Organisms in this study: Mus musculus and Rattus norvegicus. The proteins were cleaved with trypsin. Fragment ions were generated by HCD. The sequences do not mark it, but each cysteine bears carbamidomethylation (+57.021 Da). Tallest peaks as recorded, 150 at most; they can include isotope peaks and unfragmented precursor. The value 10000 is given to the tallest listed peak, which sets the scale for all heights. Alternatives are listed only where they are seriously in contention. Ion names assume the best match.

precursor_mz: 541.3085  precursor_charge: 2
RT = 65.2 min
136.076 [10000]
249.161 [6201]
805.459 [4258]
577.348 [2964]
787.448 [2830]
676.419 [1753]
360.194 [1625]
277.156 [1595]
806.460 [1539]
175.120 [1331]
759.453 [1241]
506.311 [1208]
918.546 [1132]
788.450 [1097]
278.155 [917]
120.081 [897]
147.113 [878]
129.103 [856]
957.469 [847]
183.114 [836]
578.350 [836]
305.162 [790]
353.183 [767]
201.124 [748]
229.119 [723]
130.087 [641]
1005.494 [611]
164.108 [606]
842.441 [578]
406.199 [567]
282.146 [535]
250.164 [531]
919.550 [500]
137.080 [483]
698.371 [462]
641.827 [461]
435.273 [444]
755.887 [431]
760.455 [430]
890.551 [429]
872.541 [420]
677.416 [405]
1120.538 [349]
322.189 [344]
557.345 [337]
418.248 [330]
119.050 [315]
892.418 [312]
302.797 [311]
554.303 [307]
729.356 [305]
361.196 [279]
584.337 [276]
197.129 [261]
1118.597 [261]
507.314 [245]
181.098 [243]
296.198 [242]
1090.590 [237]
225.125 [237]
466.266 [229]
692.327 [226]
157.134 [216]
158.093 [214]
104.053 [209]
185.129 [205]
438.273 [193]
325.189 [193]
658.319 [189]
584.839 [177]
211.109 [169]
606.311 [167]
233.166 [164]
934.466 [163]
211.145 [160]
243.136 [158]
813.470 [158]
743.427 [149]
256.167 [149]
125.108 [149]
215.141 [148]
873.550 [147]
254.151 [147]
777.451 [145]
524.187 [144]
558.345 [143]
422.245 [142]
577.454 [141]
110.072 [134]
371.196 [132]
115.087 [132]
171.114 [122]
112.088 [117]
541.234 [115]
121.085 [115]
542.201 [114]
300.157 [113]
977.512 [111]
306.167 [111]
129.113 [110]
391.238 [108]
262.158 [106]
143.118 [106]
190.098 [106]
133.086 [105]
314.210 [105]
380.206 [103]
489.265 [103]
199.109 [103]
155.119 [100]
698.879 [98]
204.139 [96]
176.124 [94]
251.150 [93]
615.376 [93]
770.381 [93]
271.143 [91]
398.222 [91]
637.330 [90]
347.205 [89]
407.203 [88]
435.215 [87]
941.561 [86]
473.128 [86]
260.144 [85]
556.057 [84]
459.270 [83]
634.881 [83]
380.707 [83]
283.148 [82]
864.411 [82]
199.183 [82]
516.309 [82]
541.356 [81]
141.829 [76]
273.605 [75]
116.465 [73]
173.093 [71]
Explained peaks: 175.120 is y1, 322.189 is y2, 435.273 is y3, 506.311 is y4, 577.348 is y5, 676.419 is y6, 805.459 is y7, 918.546 is y8, 277.156 is b2, 406.199 is b3, 158.093 is y1-NH3, 305.162 is y2-NH3, 418.248 is y3-NH3, 787.448 is y7-H2O, 249.161 is a2, 143.118 is int. VA-CO, 157.134 is int. AI-CO, 171.114 is int. VA, 185.129 is int. AI, 201.124 is int. T(fo)V-CO, 211.109 is int. T(fo)V-H2O, 215.141 is int. LT(fo)-CO, 225.125 is int. LT(fo)-H2O, 229.119 is int. T(fo)V, 243.136 is int. LT(fo), 256.167 is int. AAI, 282.146 is int. T(fo)VA-H2O, 300.157 is int. T(fo)VA, 371.196 is int. T(fo)VAA, 112.088 is imm R-NH3, 120.081 is imm F, 129.113 is imm R, 136.076 is imm Y, 121.085 is imm F+i, 137.080 is imm Y+i, 176.124 is y1+i, 250.164 is a2+i, 283.148 is int. T(fo)VA-H2O+i, 306.167 is y2-NH3+i, 407.203 is b3+i, 507.314 is y4+i, 578.350 is y5+i, 677.416 is y6+i, 788.450 is y7-H2O+i, 806.460 is y7+i, 919.550 is y8+i
Candidate: YLT(fo)VAAIFR 90%
PTMs: formylation on T3
Chemical formula: C52H80N12O13
Share of listed intensity explained: 66%
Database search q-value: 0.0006
Residues whose order the peaks leave open: none